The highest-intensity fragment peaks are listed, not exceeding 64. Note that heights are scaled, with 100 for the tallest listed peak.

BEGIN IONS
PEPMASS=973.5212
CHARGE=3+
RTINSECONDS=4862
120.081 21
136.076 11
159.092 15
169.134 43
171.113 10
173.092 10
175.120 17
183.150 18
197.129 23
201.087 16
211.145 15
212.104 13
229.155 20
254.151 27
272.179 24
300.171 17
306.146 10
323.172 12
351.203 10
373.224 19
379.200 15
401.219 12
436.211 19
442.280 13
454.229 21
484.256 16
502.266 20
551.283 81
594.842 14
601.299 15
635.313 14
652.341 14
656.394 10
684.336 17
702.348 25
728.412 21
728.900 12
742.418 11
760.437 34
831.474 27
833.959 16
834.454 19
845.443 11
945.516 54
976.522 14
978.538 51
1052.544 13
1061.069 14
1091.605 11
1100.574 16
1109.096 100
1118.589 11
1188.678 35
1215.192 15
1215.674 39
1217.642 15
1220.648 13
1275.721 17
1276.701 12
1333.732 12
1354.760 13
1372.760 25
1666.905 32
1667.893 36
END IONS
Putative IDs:
* EAPVGFTPPQLDPNT[Dehydrated]PSPIFAGSTGGLLR (confidence 0.65)
* EAPVGFTPPQLDPNTPS[Dehydrated]PIFAGSTGGLLR (confidence 0.15)
* EAPVGFTPPQLD[Dehydrated]PNTPSPIFAGSTGGLLR (confidence 0.05)
Precursor neutral mass: 2917.542 Da
Assigned peaks (top candidate):
y1 +R	175.12
y8	760.44
y9 +A	831.47
y10 +F	978.54
y11 +I	1091.61
y12 +P	1188.68
y12++	594.84
y13 +S	1275.72
y14 +P	1372.76
y15++ +T[Dehydrated]	728.41
y17 +PN	1666.91
y17++	833.96
y22++	1109.10
b2 +EA	201.09
b5 +PVG	454.23
b6 +F	601.30
b7 +T	702.35
y8-H2O	742.42
y14-H2O	1354.76
y22-NH3++	1100.57
b4-H2O	379.20
b5-H2O	436.21
b7-H2O	684.34
a2	173.09
int PV-CO	169.13
int GL	171.11
int PI-CO	183.15
int PV	197.13
int PI	211.15
int PN	212.10
int PVG	254.15
int GFT	306.15
int PPQ	323.17
int PVGF	401.22
int PVGFT	502.27
int PPQLD	551.28
Imm-F	120.08
y17++ 13C	834.45

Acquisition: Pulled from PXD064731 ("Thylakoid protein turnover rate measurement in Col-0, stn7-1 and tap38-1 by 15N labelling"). Taxon: Arabidopsis thaliana. Sample conditions: strain: Col-0; genotype: wild type; treatment: 15N metabolic labelling. Peptides were produced with trypsin as the protease. Note that the data were acquired on Orbitrap Exploris 240 with HCD fragmentation.